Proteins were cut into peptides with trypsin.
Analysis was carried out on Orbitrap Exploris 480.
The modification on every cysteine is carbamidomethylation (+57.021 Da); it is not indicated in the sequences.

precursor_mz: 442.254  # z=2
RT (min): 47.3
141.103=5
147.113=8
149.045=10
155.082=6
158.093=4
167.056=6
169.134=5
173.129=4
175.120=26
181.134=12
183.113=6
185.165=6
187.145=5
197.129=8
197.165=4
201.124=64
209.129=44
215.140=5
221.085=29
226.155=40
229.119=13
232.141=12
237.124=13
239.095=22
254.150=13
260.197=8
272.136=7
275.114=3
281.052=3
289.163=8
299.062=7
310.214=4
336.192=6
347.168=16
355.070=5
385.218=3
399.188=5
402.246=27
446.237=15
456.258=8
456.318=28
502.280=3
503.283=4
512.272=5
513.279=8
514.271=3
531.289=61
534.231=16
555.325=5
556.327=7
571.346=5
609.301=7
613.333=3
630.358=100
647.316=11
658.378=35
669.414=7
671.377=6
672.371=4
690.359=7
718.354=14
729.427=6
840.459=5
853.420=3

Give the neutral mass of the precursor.
Applying (m/z − 1.00728) × 2 yields 882.493 Da.

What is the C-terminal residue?
R = arginine.

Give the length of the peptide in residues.
7 amino acid residues.

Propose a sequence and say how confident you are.
(+26.02)-QVVELNR
Match confidence: 85%

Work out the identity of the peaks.
155.082 [b1] | 158.093 [y1-NH3] | 175.120 [y1] | 226.155 [a2] | 237.124 [b2-NH3] | 254.150 [b2] | 272.136 [y2-NH3] | 289.163 [y2] | 336.192 [b3-NH3] | 385.218 [y3-NH3] | 402.246 [y3] | 513.279 [y4-H2O] | 531.289 [y4] | 613.333 [y5-NH3] | 630.358 [y5] | 729.427 [y6]

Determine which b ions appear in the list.
b1 and b2.

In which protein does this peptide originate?
Photosystem II reaction center protein L (psbL, P32974), residues 9 to 15.